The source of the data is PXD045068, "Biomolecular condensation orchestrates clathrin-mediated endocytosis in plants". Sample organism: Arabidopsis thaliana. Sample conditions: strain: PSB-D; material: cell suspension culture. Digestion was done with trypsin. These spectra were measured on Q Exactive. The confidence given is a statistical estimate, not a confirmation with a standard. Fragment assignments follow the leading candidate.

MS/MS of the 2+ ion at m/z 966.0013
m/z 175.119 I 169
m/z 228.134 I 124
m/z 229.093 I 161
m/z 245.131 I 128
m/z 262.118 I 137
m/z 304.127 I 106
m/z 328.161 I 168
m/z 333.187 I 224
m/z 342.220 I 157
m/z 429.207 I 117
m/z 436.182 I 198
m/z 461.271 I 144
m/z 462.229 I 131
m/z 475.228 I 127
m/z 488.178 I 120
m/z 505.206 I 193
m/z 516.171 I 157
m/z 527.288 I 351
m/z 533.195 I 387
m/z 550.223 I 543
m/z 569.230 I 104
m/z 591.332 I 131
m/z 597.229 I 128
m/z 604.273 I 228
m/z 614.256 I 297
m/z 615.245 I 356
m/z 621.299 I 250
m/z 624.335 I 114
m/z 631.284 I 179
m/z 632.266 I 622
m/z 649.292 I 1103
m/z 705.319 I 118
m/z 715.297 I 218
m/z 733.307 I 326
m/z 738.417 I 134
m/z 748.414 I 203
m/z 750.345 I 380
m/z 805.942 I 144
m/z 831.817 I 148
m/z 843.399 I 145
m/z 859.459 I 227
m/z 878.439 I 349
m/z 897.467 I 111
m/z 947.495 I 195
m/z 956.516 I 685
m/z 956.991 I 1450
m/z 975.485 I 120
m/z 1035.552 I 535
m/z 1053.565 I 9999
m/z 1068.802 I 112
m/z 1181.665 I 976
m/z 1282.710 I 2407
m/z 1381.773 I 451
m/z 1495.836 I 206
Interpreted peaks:
175.119 y1 +R
333.187 y3 +AS
462.229 y4 +E
859.459 y8
956.516 y9 +P
1053.565 y10 +P
527.288 y10²⁺
1181.665 y11 +K
591.332 y11²⁺
1282.710 y12 +T
1381.773 y13 +V
1495.836 y14 +N
748.414 y14²⁺
436.182 b4
550.223 b5 +N
649.292 b6 +V
750.345 b7 +T
878.439 b8 +K
975.485 b9 +P
1035.552 y10-H2O
304.127 b3-H2O
533.195 b5-NH3
631.284 b6-H2O
632.266 b6-NH3
733.307 b7-NH3
621.299 a6
947.495 a9
956.991 p-H2O²⁺
229.093 internal NN
262.118 internal FN
328.161 internal NNV
429.207 internal NNVT
475.228 internal FNNV
624.335 internal PGQIVE
Proposed sequence: SSFNNVTKPPGQIVEASR 99%
Elemental formula: C83H135N25O28; Calculated monoisotopic mass: 1929.9908 Da; Mass error: -1.4 ppm; Cleavages seen: 10 of 17; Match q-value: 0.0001